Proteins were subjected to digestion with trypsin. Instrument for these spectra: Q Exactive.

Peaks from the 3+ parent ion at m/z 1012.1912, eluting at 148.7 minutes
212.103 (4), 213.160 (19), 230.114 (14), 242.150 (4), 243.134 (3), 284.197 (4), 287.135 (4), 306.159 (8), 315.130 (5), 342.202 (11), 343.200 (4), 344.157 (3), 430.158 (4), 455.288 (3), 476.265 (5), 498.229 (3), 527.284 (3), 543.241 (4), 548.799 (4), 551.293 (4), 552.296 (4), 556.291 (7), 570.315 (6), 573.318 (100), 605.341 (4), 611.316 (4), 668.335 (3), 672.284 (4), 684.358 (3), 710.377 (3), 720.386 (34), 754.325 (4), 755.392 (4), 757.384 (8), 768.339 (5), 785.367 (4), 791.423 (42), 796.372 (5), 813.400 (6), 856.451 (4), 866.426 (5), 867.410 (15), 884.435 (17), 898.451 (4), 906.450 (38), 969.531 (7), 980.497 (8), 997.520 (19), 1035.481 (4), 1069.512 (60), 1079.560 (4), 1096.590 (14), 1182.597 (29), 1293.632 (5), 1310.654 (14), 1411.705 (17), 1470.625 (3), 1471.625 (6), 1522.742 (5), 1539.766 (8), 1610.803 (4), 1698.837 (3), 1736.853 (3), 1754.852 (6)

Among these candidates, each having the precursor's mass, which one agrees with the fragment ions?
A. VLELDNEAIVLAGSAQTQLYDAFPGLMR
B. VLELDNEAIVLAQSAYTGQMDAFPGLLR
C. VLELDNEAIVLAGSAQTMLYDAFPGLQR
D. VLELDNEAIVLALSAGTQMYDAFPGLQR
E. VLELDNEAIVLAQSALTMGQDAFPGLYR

Select A (VLELDNEAIVLAGSAQTQLYDAFPGLMR). Tally of matched b and y ions: 22 for A, 12 for B, 14 for C, 11 for D and 13 for E.

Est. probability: 99%
Fragment assignments:
573.32	y5
1069.51	y9
791.42	y7
906.45	y8
720.39	y6
1182.60	y10
997.52	b9
213.16	b2
1411.71	y12
884.44	b8
867.41	b8-NH3
1310.65	y11
230.11	int. QT
1096.59	b10
342.20	b3
980.50	b9-NH3
306.16	y2
1539.77	y13
969.53	a9
556.29	y5-NH3
1754.85	y16
813.40	b7
570.32	b5
1293.63	y11-NH3
476.27	y4
315.13	int. NEA
866.43	b8-H2O
1522.74	y13-NH3
796.37	b7-NH3
212.10	int. QT-H2O
284.20	int. AIV
1610.80	y14
242.15	int. QL
1079.56	b10-NH3
287.14	int. SAQ
343.20	int. TQL
430.16	int. DNEA
1736.85	y16-H2O
243.13	int. LE
455.29	b4
684.36	b6
344.16	int. GSAQ